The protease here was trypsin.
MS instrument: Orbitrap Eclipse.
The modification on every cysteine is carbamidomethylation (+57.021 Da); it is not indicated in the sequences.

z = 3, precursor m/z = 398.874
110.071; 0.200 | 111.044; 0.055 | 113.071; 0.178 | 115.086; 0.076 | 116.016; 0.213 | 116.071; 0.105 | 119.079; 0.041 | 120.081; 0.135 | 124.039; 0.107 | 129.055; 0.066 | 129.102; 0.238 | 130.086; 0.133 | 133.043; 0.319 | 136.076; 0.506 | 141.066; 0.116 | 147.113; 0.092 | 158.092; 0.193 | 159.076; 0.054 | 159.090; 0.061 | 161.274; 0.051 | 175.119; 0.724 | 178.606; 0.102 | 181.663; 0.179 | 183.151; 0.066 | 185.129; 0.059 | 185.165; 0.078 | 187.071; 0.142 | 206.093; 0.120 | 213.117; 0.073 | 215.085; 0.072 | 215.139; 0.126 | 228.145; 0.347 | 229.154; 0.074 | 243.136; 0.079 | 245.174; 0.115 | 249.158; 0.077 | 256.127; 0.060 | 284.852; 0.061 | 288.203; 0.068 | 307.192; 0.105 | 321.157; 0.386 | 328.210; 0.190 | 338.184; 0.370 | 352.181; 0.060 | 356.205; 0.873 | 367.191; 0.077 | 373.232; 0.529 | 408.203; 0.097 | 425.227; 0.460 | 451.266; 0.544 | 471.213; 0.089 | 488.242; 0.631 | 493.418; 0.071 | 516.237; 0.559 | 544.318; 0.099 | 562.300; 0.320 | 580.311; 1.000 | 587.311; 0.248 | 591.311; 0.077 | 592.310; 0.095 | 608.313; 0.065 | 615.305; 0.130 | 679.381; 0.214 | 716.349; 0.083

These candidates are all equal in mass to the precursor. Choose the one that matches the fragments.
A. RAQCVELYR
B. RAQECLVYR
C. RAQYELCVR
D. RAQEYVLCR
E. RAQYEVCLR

Choose A, RAQCVELYR.

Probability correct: 0.99
Annotated peaks: y1 (175.119), y2 (338.184), y3 (451.266), y4 (580.311), y5 (679.381), b2 (228.145), b3 (356.205), b3++ (178.606), b4 (516.237), b5 (615.305), y1-NH3 (158.092), y2-NH3 (321.157), y4-H2O (562.300), a3 (328.210), a4 (488.242), a5 (587.311), internal EL-CO (215.139), internal EL (243.136), imm C(cam) (133.043), imm Y (136.076)